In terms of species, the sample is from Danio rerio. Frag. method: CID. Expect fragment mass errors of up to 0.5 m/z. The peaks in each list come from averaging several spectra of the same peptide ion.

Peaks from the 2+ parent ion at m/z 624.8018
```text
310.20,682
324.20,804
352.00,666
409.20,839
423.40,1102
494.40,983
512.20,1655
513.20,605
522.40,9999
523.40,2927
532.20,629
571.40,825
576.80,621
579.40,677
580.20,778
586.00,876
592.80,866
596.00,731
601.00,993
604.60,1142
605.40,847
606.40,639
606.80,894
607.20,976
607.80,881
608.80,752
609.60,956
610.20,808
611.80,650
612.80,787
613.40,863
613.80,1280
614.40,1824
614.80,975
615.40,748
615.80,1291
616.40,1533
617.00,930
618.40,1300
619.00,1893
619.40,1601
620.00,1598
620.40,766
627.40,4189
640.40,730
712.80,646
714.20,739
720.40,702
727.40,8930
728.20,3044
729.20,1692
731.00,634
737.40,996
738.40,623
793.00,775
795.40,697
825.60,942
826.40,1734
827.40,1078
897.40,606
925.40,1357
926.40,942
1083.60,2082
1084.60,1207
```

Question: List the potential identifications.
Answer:
* LPIVVSQC[Carbamidomethyl]GEM[Oxidation], 99%

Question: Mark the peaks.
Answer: 324.20 is b3, 423.40 is b4, 494.40 is a5, 512.20 is y4, 513.20 is y4 iso1, 522.40 is b5, 523.40 is b5 iso1, 615.80 is p-H2O++, 640.40 is y5, 720.40 is b7-NH3, 727.40 is y6, 737.40 is b7, 738.40 is b7 iso1, 826.40 is y7, 827.40 is y7 iso1, 897.40 is b8, 925.40 is y8, 926.40 is y8 iso1, 1083.60 is b10, 1084.60 is b10 iso1